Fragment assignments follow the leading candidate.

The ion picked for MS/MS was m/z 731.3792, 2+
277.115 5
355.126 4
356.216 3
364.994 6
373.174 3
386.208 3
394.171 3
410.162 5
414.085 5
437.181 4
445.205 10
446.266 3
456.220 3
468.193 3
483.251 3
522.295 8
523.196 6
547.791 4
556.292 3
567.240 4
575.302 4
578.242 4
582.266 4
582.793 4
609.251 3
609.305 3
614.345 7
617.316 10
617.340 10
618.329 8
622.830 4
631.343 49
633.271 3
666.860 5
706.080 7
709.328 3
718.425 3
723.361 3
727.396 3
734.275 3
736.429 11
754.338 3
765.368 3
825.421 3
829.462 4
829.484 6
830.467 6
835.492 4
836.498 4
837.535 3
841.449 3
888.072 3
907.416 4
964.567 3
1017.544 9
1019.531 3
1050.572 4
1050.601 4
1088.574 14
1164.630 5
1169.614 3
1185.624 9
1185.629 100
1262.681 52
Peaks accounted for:
522.295: y(4)
736.429: y(6)
835.492: y(7)
1050.572: y(9)
1164.630: y(10)
631.343: y(11)^2
666.860: y(12)^2
718.425: y(6)-18
622.830: y(11)-17^2
394.171: b(4)-18
609.251: b(6)-18
709.328: b(7)-17
Putative IDs: {"EAPNSQVTILFDK": "strong"}
Modified residues: none | Calculated mass: 1460.7511 Da | Precursor error: -5.0 ppm | Explained intensity: 21% | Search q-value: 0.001 | Protein: NAD kinase (nadK, Q57DH4) | Observed mass: 1460.744 Da | Order taken from the database: S5-Q6, T8-I9, L10-K13
Another precursor seems to contribute: FEPAGMVIGNDAIK/2 at m/z 731.37, with b(4) 445.205, b(6) 633.271, y(10) 1017.544, y(11) 1088.574, y(12) 1185.629

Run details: This one is from Brucella abortus. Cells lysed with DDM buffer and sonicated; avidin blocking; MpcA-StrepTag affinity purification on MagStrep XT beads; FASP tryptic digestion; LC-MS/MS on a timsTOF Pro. Recorded for this sample: material: cell lysate; extract: Strep-tag affinity pull-down of MpcA (MagStrep XT beads). Protein cleavage by trypsin. MS instrument: timsTOF Pro.